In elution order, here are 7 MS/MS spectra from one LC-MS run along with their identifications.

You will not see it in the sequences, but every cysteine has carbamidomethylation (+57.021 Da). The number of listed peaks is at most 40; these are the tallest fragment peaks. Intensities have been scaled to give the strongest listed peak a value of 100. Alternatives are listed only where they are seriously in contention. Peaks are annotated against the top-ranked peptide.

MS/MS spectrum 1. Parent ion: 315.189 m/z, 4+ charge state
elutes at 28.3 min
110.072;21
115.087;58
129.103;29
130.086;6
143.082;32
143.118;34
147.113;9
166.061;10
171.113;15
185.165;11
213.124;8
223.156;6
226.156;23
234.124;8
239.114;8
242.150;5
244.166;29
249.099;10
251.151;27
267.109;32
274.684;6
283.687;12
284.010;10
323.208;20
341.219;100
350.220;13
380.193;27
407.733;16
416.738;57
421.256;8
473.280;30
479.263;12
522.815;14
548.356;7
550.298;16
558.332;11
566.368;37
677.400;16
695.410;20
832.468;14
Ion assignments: y1+ +K = 147.11 | y2+ +P = 244.17 | y3+ +P = 341.22 | y3++ = 171.11 | y5+ +PK = 566.37 | y5++ = 283.69 | y6+ +E = 695.41 | y7+ +H = 832.47 | y7++ = 416.74 | y8++ +I = 473.28 | y9++ +V = 522.82 | y10++ +A = 558.33 | b2+ +AA = 143.08 | y1-H2O+ = 129.10 | y1-NH3+ = 130.09 | y2-H2O+ = 226.16 | y3-H2O+ = 323.21 | y6-H2O+ = 677.40 | y7-H2O++ = 407.73 | a2+ = 115.09 | internal IH-CO = 223.16 | internal HE-CO = 239.11 | internal AAV = 242.15 | internal HE-H2O = 249.10 | internal IH = 251.15 | internal HE = 267.11 | internal VIH = 350.22 | internal IHE = 380.19 | internal AVIH = 421.26 | internal VIHE = 479.26 | Imm-H = 110.07
Top hit: AAAVIHEPKPPK
ID confidence: 99%
Lower-ranked matches: none found
Bonds covered: 9 of 11

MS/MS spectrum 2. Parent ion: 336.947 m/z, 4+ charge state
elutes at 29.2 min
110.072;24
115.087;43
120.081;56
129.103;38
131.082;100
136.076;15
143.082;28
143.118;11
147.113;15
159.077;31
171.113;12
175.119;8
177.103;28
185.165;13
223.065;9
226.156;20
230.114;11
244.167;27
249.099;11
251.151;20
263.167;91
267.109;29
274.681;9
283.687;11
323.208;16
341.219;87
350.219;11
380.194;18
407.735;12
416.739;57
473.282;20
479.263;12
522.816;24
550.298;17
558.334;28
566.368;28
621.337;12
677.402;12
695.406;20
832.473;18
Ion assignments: y1+ +K = 147.11 | y2+ +P = 244.17 | y3+ +P = 341.22 | y3++ = 171.11 | y5+ +PK = 566.37 | y5++ = 283.69 | y6+ +E = 695.41 | y7+ +H = 832.47 | y7++ = 416.74 | y8++ +I = 473.28 | y9++ +V = 522.82 | y10++ +A = 558.33 | b2+ +SA = 159.08 | b3+ +A = 230.11 | y1-H2O+ = 129.10 | y2-H2O+ = 226.16 | y3-H2O+ = 323.21 | y6-H2O+ = 677.40 | y7-H2O++ = 407.74 | a2+ = 131.08 | internal AA-CO = 115.09 | internal AA = 143.08 | internal HE-H2O = 249.10 | internal IH = 251.15 | internal HE = 267.11 | internal VIH = 350.22 | internal IHE = 380.19 | internal VIHE = 479.26 | Imm-H = 110.07
Top hit: SAAAVIHEPKPPK
ID confidence: 99%
Lower-ranked matches: none found
Bonds covered: 10 of 12

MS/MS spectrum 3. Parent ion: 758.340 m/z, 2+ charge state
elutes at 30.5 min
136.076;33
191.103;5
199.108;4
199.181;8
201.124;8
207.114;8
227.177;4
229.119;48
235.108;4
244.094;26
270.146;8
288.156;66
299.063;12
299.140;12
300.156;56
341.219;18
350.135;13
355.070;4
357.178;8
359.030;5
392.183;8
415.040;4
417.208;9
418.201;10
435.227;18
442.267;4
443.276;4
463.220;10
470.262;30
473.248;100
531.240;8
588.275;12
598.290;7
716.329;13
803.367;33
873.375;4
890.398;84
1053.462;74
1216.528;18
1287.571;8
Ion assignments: y4+ = 473.25 | y5+ +D = 588.28 | y6+ +Q = 716.33 | y7+ +S = 803.37 | y8+ +S = 890.40 | y9+ +Y = 1053.46 | y10+ +Y = 1216.53 | y11+ +A = 1287.57 | b2+ +LD = 229.12 | b3+ +A = 300.16 | b4+ +Y = 463.22 | y8-NH3+ = 873.38 | a2+ = 201.12 | a4+ = 435.23 | internal AY-CO = 207.11 | internal AY = 235.11 | internal QD = 244.09 | internal DAY = 350.14 | Imm-Y = 136.08
Top hit: LDAYYSSQDPNSR
ID confidence: 99%
Lower-ranked matches: none found
Bonds covered: 8 of 12

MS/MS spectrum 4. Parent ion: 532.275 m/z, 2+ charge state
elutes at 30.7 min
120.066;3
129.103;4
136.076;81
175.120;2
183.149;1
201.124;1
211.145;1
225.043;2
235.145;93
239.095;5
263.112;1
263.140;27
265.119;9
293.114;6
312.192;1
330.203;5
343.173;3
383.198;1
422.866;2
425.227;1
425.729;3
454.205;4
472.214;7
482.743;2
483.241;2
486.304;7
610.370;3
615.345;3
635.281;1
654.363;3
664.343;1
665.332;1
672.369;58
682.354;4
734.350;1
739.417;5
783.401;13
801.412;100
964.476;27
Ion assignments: y1+ +T = 120.07 | y3+ +PL = 330.20 | y4+ +R = 486.30 | y5+ +E = 615.35 | y6+ +G = 672.37 | y7+ +E = 801.41 | y8+ +Y = 964.48 | y8++ = 482.74 | b2+ +VY = 263.14 | b6+ = 734.35 | y3-H2O+ = 312.19 | y6-H2O+ = 654.36 | y7-H2O+ = 783.40 | a2+ = 235.15 | internal PL-CO = 183.15 | internal PL = 211.15 | internal YE-CO = 265.12 | internal YE = 293.11 | internal GER = 343.17 | internal EGER = 472.21 | Imm-Y = 136.08 | y8++ isotope = 483.24
Top hit: VYEGERPLT
ID confidence: 99%
Lower-ranked matches: none found
Bonds covered: 7 of 8

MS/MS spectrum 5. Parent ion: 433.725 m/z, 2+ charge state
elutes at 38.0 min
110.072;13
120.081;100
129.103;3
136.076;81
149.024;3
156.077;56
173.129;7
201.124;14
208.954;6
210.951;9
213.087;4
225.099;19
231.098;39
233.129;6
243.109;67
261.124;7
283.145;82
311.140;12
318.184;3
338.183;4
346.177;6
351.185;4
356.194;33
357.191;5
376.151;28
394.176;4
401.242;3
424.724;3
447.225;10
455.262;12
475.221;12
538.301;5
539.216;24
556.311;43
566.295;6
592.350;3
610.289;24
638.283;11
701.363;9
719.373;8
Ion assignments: y1+ +H = 156.08 | y2+ +S = 243.11 | y3+ +I = 356.19 | y4+ +V = 455.26 | y5+ +T = 556.31 | y6+ +Y = 719.37 | b2+ +FY = 311.14 | y2-H2O+ = 225.10 | y3-H2O+ = 338.18 | y5-H2O+ = 538.30 | y6-H2O+ = 701.36 | y6-H2O++ = 351.19 | b3-H2O+ = 394.18 | a2+ = 283.15 | precursor-H2O++ = 424.72 | internal TV-CO = 173.13 | internal TV = 201.12 | internal TVIS = 401.24 | Imm-H = 110.07 | Imm-F = 120.08 | Imm-Y = 136.08
Top hit: FYTVISH
ID confidence: 99%
Lower-ranked matches: none found
Bonds covered: 6 of 6

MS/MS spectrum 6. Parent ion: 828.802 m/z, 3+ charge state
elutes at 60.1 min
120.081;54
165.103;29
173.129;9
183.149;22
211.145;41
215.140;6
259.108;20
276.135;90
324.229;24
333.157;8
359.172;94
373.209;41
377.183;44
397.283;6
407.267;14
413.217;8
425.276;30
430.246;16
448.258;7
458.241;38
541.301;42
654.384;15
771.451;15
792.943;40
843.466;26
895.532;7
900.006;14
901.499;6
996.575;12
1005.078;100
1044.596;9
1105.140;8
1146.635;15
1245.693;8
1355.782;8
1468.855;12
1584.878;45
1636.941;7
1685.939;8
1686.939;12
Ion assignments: y3+ +PEK = 373.21 | y5+ +PA = 541.30 | y6+ +L = 654.38 | y8+ +LQ = 895.53 | y10+ +NH = 1146.64 | y11+ +V = 1245.69 | y14+ +PLE = 1584.88 | y14++ = 792.94 | y15+ +T = 1685.94 | y15++ = 843.47 | y16++ +I = 900.01 | y18++ +PL = 1005.08 | b2+ +FQ = 276.14 | b3+ +T = 377.18 | y18-NH3++ = 996.58 | b2-NH3+ = 259.11 | b3-H2O+ = 359.17 | b4-H2O+ = 458.24 | internal PL-CO = 183.15 | internal PL = 211.15 | internal IT = 215.14 | internal PLI = 324.23 | internal PLIT = 425.28 | Imm-F = 120.08 | y15+ isotope = 1686.94
Top hit: FQTVPLITPLEVNHLQLPAPEK
ID confidence: 99%
Lower-ranked matches: none found
Bonds covered: 12 of 21

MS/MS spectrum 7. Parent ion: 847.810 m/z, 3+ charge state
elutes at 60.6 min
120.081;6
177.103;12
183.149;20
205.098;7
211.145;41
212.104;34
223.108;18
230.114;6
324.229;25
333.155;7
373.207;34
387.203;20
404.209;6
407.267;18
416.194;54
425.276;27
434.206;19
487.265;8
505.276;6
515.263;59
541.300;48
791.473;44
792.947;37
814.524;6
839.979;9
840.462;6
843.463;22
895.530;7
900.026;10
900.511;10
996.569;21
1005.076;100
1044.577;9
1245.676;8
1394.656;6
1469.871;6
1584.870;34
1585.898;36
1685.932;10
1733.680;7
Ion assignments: y3+ +PEK = 373.21 | y5+ +PA = 541.30 | y8+ +LQL = 895.53 | y11+ +VNH = 1245.68 | y14+ +PLE = 1584.87 | y14++ = 792.95 | y15+ +T = 1685.93 | y15++ = 843.46 | y18++ +PLI = 1005.08 | b2+ +GF = 205.10 | b3+ +Q = 333.16 | b4+ +T = 434.21 | y18-NH3++ = 996.57 | b4-H2O+ = 416.19 | b5-H2O+ = 515.26 | a2+ = 177.10 | internal PL-CO = 183.15 | internal PL = 211.15 | internal QT-H2O = 212.10 | internal QT = 230.11 | internal PLI = 324.23 | internal PLIT = 425.28 | Imm-F = 120.08
Top hit: GFQTVPLITPLEVNHLQLPAPEK
ID confidence: 90%
Lower-ranked matches: none found
Bonds covered: 10 of 22

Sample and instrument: The sample was prepared from Homo sapiens. The data were collected using HCD fragmentation.